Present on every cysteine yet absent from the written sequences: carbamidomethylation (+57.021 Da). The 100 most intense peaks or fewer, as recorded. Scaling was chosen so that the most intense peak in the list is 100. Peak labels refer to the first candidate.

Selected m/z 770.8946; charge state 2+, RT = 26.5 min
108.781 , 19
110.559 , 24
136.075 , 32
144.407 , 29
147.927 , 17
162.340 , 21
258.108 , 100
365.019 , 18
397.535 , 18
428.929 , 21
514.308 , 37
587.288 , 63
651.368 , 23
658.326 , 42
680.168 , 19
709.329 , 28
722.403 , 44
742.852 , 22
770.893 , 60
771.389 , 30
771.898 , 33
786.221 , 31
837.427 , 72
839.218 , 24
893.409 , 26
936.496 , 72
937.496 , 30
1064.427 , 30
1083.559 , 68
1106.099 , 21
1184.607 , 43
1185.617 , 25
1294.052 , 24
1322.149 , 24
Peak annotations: 514.308 y4 | 651.368 y5 +H | 722.403 y6 +A | 837.427 y7 +D | 936.496 y8 +V | 1083.559 y9 +F | 1184.607 y10 +T | 258.108 b3 +AGE | 587.288 b6-H2O | 770.893 parent²⁺ | 771.389 parent²⁺+i | 937.496 y8+i | 1185.617 y10+i
Best hit: AGEVTFVDAHRPNK (99%)
PTMs: none; Calculated mass: 1539.7794 Da; Mass error: -3.1 ppm; Cleavages seen: 8 of 13; Taxon: Sparus aurata; Precursor neutral mass: 1539.775 Da; Residues the ladder does not order: A1-E3, R11-K14

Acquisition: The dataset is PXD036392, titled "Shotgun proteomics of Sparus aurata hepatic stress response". The sample analysed here came from Sparus aurata. The peptides result from digestion with trypsin. Instrument: Q Exactive.